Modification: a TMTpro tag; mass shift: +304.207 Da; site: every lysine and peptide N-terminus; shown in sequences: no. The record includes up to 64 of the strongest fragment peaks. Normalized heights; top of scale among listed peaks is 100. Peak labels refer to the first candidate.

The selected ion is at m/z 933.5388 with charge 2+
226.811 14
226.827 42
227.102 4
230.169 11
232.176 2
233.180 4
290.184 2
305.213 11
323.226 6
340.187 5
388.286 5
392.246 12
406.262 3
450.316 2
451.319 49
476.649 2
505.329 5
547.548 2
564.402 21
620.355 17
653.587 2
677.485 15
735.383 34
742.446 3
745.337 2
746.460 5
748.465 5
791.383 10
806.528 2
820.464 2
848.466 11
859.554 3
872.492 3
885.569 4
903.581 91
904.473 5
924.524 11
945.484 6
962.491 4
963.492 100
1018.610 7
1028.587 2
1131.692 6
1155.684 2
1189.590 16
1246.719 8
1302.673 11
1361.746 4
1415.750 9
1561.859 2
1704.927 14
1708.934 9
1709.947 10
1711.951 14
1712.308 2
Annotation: y1 +K 451.319; y2 +I 564.402; y3 +L 677.485; y4 +E 806.528; y5 +P 903.581; y6 +D 1018.610; y7 +L 1131.692; y8 +D 1246.719; y9 +D 1361.746; b1 +S 392.246; b2 +L 505.329; b3 +D 620.355; b4 +D 735.383; b5 +L 848.466; b6 +D 963.492; b8 +PE 1189.590; b9 +L 1302.673; b10 +I 1415.750; y5-H2O 885.569; b6-H2O 945.484; prec-H2O(2+) 924.524; int. PE 227.102; int. PEL 340.187; intact tag 305.213
Call: SLDDLDPELIK (moderate, 65%) or SLDDLDPELLK (very low, 35%)
These differ only by I and L, which have the same mass.

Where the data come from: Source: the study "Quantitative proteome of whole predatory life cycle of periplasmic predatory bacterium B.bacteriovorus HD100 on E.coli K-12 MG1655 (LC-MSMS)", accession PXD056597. The sample under study is from Bdellovibrio bacteriovorus HD100. The sample: strain: HD100 and K-12 MG1655; material: cell pellet; genotype: wild type; medium: Ca/HEPES buffer. The enzyme used for digestion was trypsin. Spectrometer: Orbitrap Fusion Lumos.